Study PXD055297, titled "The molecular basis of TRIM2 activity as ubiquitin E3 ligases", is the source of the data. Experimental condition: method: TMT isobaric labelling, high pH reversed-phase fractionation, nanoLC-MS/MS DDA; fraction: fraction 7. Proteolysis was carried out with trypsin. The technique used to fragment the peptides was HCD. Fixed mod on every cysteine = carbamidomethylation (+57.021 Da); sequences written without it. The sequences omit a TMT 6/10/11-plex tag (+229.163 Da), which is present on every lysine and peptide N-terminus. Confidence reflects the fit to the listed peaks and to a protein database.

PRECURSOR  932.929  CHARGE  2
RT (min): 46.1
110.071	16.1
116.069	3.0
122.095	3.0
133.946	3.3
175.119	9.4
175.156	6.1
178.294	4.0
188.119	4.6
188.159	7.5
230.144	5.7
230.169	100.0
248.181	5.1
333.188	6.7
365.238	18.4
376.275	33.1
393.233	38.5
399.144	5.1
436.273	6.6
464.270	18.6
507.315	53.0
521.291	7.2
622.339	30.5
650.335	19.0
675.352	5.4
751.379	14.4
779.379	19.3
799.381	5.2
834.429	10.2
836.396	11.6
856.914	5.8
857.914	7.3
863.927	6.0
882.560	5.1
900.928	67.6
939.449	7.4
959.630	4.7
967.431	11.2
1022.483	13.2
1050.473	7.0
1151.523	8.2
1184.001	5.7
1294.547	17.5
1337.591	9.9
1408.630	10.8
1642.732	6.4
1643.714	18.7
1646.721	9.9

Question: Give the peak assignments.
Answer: 376.275 (y1 +K), 507.315 (y2 +M), 622.339 (y3 +D), 751.379 (y4 +E), 393.233 (b1 +Y), 464.270 (b2 +A), 521.291 (b3 +G), 650.335 (b4 +E), 779.379 (b5 +E), 836.396 (b6 +G), 967.431 (b7 +M), 1022.483 (y7-CH4SO), 1151.523 (y8-CH4SO), 1337.591 (y10-CH4SO), 1408.630 (y11-CH4SO), 1050.473 (b8-CH4SO), 1294.547 (b10-CH4SO), 365.238 (a1), 436.273 (a2), 939.449 (a7), 900.928 (parent-CH4SO^2+), 230.169 (tag ion)

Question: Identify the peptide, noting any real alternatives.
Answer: YAGEEGMM[Oxidation]EDMK
How sure: 85%
Close rivals: YAGEEGM[Oxidation]MEDMK, 10%
These differ only in where the modification sits.

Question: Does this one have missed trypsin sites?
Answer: None were missed.

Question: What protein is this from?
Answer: Protein polybromo-1 (Pbrm1, Q8BSQ9, Mus musculus), residues 580 to 591.

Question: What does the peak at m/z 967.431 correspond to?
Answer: The peak at m/z 967.431 is assigned to b7, which represents the first 7 residues (YAGEEGM), charge 1+.

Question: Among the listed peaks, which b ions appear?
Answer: b1, b2, b3, b4, b5, b6 and b7.